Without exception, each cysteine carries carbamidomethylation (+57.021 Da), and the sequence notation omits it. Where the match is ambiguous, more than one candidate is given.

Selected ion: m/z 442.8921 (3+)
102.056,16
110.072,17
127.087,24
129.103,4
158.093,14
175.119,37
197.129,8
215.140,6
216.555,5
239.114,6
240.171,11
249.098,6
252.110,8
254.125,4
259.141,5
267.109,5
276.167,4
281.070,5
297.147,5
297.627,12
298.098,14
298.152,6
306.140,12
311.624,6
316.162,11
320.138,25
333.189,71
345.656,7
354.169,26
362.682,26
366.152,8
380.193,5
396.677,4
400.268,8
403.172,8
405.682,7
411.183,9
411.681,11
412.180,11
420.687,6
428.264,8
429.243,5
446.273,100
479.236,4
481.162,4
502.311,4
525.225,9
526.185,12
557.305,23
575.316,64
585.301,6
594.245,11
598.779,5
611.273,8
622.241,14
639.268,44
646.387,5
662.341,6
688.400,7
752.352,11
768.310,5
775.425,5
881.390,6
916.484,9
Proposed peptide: ICHNNLEIGTR
Confidence in the match: 99%
Elemental formula: C54H91N19O18S | Mass error: +2.6 ppm | Bonds covered: 8 of 10 | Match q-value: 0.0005
Peak labels:
175.119	y1
276.167	y2
333.189	y3
446.273	y4
575.316	y5
688.400	y6
916.484	y8
411.183	b3
525.225	b4
639.268	b5
320.138	b5(2+)
752.352	b6
881.390	b7
158.093	y1-NH3
259.141	y2-NH3
316.162	y3-NH3
428.264	y4-H2O
429.243	y4-NH3
557.305	y5-H2O
598.779	y10-NH3(2+)
622.241	b5-NH3
311.624	b5-NH3(2+)
611.273	a5
252.110	internal HN
298.098	internal CH
366.152	internal HNN
479.236	internal HNNL
526.185	internal CHNN
102.056	imm. E
110.072	imm. H

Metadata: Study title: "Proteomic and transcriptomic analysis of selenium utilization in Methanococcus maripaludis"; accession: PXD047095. Species of origin: Methanococcus maripaludis. Recorded for this sample: strain: JJ (DSM 2067); genome: CP026606; material: cells; medium: McSe medium. Digested with trypsin. The mass spectrometer used was Q Exactive, with HCD as the fragmentation method.